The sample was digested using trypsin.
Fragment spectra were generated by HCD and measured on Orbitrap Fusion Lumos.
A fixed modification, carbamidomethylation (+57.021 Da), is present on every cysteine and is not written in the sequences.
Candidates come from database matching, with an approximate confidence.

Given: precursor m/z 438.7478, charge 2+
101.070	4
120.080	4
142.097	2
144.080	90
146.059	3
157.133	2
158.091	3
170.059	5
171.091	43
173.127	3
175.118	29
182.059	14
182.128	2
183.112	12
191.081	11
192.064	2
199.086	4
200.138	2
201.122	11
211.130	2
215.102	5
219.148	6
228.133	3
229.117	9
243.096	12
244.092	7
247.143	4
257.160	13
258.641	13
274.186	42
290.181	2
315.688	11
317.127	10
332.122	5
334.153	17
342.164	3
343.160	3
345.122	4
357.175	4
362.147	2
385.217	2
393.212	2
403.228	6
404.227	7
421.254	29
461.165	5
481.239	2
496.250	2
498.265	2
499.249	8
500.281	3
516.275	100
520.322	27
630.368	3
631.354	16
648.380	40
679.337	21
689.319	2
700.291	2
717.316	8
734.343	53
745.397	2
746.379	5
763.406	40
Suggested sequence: LDQVFVR
How sure: confident, 99%
Alternative assignments: none
Formula: C40H65N11O11
Matched intensity: 36%
Backbone bonds with an ion: 6 of 6
Labelled peaks:
  101.070 imm Q
  120.080 imm F
  158.091 y1-NH3
  175.118 y1
  201.122 a2
  229.117 b2
  257.160 y2-NH3
  274.186 y2
  343.160 DQV internal
  357.175 b3
  404.227 y3-NH3
  421.254 y3
  520.322 y4
  631.354 y5-NH3
  648.380 y5
  745.397 y6-H2O
  746.379 y6-NH3
  763.406 y6